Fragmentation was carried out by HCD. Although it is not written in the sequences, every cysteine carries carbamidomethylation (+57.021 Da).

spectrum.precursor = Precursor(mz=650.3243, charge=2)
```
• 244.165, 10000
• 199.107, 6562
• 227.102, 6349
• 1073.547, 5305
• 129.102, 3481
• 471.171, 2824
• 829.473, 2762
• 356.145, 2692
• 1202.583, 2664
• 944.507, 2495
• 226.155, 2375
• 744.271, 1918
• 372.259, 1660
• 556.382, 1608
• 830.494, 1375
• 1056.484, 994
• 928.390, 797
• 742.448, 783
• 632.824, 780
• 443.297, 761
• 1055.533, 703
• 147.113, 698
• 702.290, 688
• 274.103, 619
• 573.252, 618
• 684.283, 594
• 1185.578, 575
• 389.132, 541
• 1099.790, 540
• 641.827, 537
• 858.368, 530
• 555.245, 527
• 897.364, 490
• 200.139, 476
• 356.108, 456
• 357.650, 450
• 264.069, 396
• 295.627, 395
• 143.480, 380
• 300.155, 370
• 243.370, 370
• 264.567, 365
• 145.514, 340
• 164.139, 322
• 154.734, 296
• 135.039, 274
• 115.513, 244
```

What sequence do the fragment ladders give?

For the precursor at m/z 650.3243 in charge state 2+, the neutral mass is 1298.634 Da.

y series read C-terminus first; origin at water plus a proton (19.018):
y1 147.113: +128.095 = K
y2 244.165: +97.052 = P
y3 372.259: +128.094 = K
y4 443.297: +71.038 = A
y5 556.382: +113.085 = L/I
y? 742.448: +186.066 = a gap consistent with W, or A + D, or E + G
y? 829.473: +87.025 = S
y? 944.507: +115.034 = D
y? 1073.547: +129.040 = E
y? 1202.583: +129.036 = E
Mass difference, last y ion to MH+: 97.06 = P

With a proton (1.007) as the starting point, the b ladder from the N-terminus reads:
b2 227.102: +226.095 = a gap consistent with E + P
b3 356.145: +129.043 = E
b4 471.171: +115.026 = D
b? 744.271: +273.100 = a gap consistent with C(+57.02) + L/I, or S + W
b? 928.390: +184.119 = a gap consistent with A + L/I
b? 1056.484: +128.094 = K
Beyond the last b ion, up to the whole peptide (MH+, less water): 225.15 = a gap consistent with K + P

From these steps alone: PEEDS<gap 186.066>LAKPK. Any L could be I.

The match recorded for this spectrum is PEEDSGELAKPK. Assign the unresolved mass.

186.066: GE, 186.064 by calculation
The whole peptide comes to 1298.635 Da, against 1298.634 measured.

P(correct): 0.99
Peak labels: {"147.113": "y1", "244.165": "y2", "372.259": "y3", "443.297": "y4", "556.382": "y5", "742.448": "y7", "829.473": "y8", "944.507": "y9", "1073.547": "y10", "1202.583": "y11", "227.102": "b2", "356.145": "b3", "471.171": "b4", "744.271": "b7", "928.390": "b9", "1056.484": "b10", "129.102": "y1-H2O", "226.155": "y2-H2O", "1055.533": "y10-H2O", "199.107": "a2", "200.139": "internal-AK", "274.103": "internal-SGE", "300.155": "internal-GEL", "389.132": "internal-EDSG"}